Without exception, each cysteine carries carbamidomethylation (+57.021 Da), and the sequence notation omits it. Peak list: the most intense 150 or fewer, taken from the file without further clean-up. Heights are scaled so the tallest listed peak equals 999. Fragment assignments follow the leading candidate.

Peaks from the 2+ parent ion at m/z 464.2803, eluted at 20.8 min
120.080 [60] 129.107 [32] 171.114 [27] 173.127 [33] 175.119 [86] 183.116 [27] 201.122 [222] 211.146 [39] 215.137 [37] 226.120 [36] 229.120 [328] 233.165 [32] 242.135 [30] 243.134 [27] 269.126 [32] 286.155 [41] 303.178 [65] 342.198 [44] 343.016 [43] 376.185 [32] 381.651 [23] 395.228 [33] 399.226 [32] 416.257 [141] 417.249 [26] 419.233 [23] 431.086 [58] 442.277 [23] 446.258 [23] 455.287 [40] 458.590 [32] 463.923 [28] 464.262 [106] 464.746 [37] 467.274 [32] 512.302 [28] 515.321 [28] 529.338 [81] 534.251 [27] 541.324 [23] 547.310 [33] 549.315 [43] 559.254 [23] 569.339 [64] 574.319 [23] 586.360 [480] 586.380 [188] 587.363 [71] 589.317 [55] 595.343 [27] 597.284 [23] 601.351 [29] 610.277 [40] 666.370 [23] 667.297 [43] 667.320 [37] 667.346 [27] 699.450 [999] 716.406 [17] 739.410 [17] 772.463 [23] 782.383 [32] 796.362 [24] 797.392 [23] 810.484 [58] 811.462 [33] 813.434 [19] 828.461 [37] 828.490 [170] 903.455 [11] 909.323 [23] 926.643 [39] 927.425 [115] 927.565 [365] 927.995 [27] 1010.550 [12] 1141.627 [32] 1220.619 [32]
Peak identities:
175.119  y1
201.122  a2
215.137  int(EI-CO)
229.120  b2
243.134  int(EI)
286.155  y2-NH3
303.178  y2
342.198  b3
399.226  b4
416.257  y3
455.287  precursor-H2O 2+
512.302  b5
529.338  y4
569.339  y5-NH3
586.360  y5
587.363  y5 M+1
699.450  y6
810.484  y7-H2O
811.462  y7-NH3
828.490  y7
Peptide: VEIGLLQR
ID confidence: 90%
Alternative assignments: -
Elemental formula: C41H74N12O12; Theoretical neutral mass: 926.5549 Da; Source protein: Proteasome subunit beta (TcWFU_001763, A0ABR4QPG8); Position in protein: 214-221; Measured neutral mass: 926.546 Da

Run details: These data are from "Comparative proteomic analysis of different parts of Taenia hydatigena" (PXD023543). Sample origin: Taenia hydatigena. The study compares the proteomes of two parts of the larval cyst (Cysticercus tenuicollis) of the canine tapeworm Taenia hydatigena: the scolex (CS) and the cyst without the scolex (CWS). The cysts were collected from the mesentery of slaughtered sheep and profiled by label-free LC-MS/MS, with selected proteins validated by Western blotting. The digest was prepared with trypsin. MS used: TripleTOF 5600.